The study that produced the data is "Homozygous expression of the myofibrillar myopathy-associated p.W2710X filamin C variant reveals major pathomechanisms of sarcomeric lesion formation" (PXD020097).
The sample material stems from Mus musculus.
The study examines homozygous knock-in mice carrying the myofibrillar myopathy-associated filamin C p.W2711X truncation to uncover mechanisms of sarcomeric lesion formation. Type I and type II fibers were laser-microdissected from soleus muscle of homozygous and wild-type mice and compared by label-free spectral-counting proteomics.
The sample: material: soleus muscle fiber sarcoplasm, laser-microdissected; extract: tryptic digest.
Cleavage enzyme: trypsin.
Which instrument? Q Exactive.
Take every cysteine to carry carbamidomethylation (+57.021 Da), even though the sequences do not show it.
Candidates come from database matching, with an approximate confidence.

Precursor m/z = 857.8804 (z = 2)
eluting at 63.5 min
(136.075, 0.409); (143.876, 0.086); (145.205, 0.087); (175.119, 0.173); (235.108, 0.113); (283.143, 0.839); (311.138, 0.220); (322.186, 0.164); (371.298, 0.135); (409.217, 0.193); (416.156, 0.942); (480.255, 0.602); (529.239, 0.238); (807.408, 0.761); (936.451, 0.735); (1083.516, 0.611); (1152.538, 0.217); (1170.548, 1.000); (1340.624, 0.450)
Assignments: y(1) +R = 175.119, y(2) +F = 322.186, y(3) +S = 409.217, y(4) +A = 480.255, y(7) +NNV = 807.408, y(8) +E = 936.451, y(9) +F = 1083.516, y(10) +S = 1170.548, b(2) +YF = 311.138, y(10)-H2O = 1152.538, y(12)-CH4SO = 1340.624, a(2) = 283.143, FS internal = 235.108, immonium Y = 136.075
Top hit: YFSM[+15.9949]SFENNVASFR (0.99)
Modifications: oxidation on M4
Chemical formula: C77H107N19O24S
Matched intensity: 81%
Bond coverage: 9 of 13
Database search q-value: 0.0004
Species: Mus musculus